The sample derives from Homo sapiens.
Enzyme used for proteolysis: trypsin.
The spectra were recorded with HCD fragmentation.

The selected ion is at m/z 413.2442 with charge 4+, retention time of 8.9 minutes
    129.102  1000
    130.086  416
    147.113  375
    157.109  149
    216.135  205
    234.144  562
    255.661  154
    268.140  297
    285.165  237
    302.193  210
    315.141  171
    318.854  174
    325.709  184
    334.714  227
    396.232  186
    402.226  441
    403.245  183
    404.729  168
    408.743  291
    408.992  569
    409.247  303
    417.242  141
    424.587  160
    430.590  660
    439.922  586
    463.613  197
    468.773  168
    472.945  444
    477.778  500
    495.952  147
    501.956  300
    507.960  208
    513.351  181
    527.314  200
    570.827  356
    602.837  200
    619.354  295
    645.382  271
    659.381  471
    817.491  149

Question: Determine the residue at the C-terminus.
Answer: K (lysine).

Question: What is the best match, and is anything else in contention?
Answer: RQKPSVHSRQLVSK (99%)

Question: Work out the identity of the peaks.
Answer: 129.102 is y1-H2O; 130.086 is y1-NH3; 147.113 is y1; 216.135 is y2-H2O; 234.144 is y2; 255.661 is b4²⁺; 268.140 is b2-NH3; 285.165 is b2; 318.854 is y8³⁺; 396.232 is b3-NH3; 402.226 is b10³⁺; 408.743 is p-H2O⁴⁺; 408.992 is p-NH3⁴⁺; 409.247 is y7²⁺; 417.242 is b7²⁺; 439.922 is b11³⁺; 468.773 is y8-H2O²⁺; 472.945 is b12³⁺; 477.778 is y8²⁺; 501.956 is b13³⁺; 527.314 is y9²⁺; 570.827 is y10²⁺; 602.837 is b10²⁺; 619.354 is y11²⁺; 659.381 is b11²⁺; 817.491 is y7

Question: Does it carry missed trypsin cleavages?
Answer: Yes, 2: after R1 and R9.